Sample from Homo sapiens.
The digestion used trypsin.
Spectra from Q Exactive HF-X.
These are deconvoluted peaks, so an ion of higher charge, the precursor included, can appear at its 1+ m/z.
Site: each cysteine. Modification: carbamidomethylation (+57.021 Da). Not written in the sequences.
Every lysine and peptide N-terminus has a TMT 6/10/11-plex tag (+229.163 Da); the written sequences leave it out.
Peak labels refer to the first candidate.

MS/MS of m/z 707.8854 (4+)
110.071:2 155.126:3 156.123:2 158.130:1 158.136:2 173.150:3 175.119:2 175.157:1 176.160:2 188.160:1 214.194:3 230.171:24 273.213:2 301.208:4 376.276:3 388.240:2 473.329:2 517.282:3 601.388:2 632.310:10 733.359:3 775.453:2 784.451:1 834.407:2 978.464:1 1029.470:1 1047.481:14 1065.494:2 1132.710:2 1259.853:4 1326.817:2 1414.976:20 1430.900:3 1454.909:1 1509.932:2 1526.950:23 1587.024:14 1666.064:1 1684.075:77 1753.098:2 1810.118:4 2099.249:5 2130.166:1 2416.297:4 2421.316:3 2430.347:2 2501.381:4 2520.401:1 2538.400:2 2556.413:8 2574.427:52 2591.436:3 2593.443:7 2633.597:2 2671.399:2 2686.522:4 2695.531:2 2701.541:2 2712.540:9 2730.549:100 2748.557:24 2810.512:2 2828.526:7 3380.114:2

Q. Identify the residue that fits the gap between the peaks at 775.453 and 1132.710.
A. Gap: 357.257 | Match: lysine (K) with a TMT 6/10/11-plex tag | Residue mass: 357.258

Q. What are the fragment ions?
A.
376.28,y1+ +K
473.33,y2+ +P
601.39,y4+ +AG
775.45,y6+ +SS
1132.71,y7+ +K
1587.02,y9+ +PK
1684.08,y10+ +P
301.21,b1+ +A
388.24,b2+ +S
517.28,b3+ +E
632.31,b4+ +D
733.36,b5+ +T
834.41,b6+ +T
978.46,b8+ +SG
1666.06,y10-H2O+
1753.10,y11-H3PO4+
1810.12,y12-H3PO4+
2099.25,y15-H3PO4+
2430.35,y18-H3PO4+
1047.48,b9-H3PO4+
2130.17,b15-H3PO4+
273.21,a1+
2828.53,precursor+
230.17,tag ion

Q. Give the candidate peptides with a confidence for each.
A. ASEDTTSGS(+79.97)PPKKSSAGPK
Estimated confidence: secure